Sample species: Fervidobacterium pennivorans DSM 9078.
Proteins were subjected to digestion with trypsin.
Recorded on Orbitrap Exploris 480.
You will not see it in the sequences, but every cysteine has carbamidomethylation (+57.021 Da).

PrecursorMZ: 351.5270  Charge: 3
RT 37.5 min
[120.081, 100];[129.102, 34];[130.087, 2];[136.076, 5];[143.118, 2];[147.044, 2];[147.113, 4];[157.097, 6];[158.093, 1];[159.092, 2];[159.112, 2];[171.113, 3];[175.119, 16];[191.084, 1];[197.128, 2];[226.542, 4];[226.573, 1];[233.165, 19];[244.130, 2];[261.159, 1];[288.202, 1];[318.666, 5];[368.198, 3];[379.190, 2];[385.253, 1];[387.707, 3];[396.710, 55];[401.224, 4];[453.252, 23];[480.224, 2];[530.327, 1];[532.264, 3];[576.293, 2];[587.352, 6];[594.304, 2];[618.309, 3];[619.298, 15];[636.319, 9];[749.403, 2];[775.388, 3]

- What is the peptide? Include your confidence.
  #1 FLGVSMSRR - very strong, 99%

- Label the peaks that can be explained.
  immonium F	120.081
y(7) 2+	396.710
internal GV-CO	129.102
y(8) 2+	453.252
a(2)	233.165
y(1)	175.119
y(5)-NH3	619.298
y(5)	636.319
internal GV	157.097
y(5) 2+	318.666
y(3)-NH3	401.224
y(7)-NH3	775.388
y(4)-NH3	532.264
y(6) 2+	368.198
y(7)-H2O 2+	387.707
y(5)-H2O	618.309
internal LG	171.113
internal GVS	244.130
internal LG-CO	143.118
y(1)-NH3	158.093
b(2)	261.159

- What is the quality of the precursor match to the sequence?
  The mass error is -0.5 ppm, as the calculated m/z is 351.5272.

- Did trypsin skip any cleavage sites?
  The peptide has 1, after R8.